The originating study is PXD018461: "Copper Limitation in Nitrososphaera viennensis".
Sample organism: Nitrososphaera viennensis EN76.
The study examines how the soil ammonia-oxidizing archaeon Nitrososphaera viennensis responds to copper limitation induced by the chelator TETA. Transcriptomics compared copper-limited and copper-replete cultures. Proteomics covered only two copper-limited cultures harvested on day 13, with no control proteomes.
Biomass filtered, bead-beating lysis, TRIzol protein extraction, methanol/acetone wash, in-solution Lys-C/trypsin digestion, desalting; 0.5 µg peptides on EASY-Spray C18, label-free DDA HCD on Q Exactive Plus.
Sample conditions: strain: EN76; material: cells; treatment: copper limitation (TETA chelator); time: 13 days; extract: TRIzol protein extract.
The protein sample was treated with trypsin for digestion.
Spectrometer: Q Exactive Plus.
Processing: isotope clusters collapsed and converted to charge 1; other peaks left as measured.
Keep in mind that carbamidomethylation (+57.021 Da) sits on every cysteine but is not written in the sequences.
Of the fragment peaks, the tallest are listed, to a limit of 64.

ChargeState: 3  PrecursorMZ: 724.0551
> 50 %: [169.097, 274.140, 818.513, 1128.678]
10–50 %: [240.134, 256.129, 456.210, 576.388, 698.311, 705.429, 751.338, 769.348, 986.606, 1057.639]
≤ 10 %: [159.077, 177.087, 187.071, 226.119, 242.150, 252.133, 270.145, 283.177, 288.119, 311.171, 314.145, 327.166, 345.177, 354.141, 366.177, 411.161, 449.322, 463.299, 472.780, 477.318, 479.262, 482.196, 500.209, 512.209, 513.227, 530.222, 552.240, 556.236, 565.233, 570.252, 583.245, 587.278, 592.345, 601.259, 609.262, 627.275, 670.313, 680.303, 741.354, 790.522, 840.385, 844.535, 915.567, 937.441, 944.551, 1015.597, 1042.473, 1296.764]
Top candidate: ILLHVEIPAAAPATGEGGGAAPAS
Conf.: secure, 99%
Alternatives: -
Chemical formula: C96H156N26O31 | Error: +0.2 ppm | Explained intensity: 81% | Cleavages seen: 13 of 23 | Source protein: Small ribosomal subunit protein uS4 (rps4p, A0A060HHK3) | Residues: 152-175 | Measured neutral mass: 2169.143 Da
Peak labels:
- y3+, 274.140
- b7+, 818.513
- internal PA, 169.097
- b11+, 1128.678
- b6+, 705.429
- b10+, 1057.639
- b9+, 986.606
- y9-H2O+, 698.311
- y3-H2O+, 256.129
- b5+, 576.388
- internal PATGE, 456.210
- internal PAA, 240.134
- internal PAT, 270.145
- y4+, 345.177
- b4+, 477.318
- b8+, 915.567
- internal LHVE, 479.262
- internal PAAA, 311.171
- y2+, 177.087
- y8+, 587.278
- internal PAT-H2O, 252.133
- a7+, 790.522
- internal PATGEG, 513.227
- y2-H2O+, 159.077
- b13+, 1296.764
- y13+, 1042.473
- y4-H2O+, 327.166
- a4+, 449.322
- internal TGE, 288.119
- internal HVE, 366.177
- internal LLHV, 463.299
- internal GE, 187.071